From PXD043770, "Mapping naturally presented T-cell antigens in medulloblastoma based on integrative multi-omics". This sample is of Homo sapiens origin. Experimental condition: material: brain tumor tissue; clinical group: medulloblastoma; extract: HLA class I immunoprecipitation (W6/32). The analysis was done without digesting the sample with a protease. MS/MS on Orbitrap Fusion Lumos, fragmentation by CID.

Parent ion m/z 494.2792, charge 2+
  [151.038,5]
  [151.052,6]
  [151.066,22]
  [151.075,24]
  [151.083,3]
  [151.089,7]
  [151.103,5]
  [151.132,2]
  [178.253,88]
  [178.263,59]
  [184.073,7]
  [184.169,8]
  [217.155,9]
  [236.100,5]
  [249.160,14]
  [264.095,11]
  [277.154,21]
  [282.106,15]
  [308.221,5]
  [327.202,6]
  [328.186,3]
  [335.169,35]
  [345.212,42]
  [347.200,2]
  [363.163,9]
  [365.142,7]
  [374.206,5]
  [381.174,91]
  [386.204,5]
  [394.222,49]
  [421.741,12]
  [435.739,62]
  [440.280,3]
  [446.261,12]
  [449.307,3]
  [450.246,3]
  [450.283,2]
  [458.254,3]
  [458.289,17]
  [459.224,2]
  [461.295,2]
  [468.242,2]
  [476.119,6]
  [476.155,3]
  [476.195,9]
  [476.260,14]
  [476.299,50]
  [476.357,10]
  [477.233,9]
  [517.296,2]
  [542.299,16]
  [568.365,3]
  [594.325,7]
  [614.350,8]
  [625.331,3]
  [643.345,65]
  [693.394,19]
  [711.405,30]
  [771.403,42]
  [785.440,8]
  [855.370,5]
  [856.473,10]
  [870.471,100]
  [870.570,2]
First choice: YLPPATQVV
Est. probability: 99%
Modified residues: none
Molecular formula: C47H74N10O13
Theoretical neutral mass: 986.5437 Da
Precursor error: +0.2 ppm
Intensity explained: 36%
Cleavages seen: 7 of 8
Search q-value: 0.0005
Observed mass: 986.544 Da
Order taken from the database: Y1-L2
Peak annotations:
- 217.155: y2
- 345.212: y3
- 446.261: y4
- 517.296: y5
- 614.350: y6
- 711.405: y7
- 277.154: b2
- 374.206: b3
- 542.299: b5
- 643.345: b6
- 771.403: b7
- 870.471: b8
- 327.202: y3-H2O
- 328.186: y3-NH3
- 693.394: y7-H2O
- 625.331: b6-H2O
- 249.160: a2
- 594.325: internal-PPATQV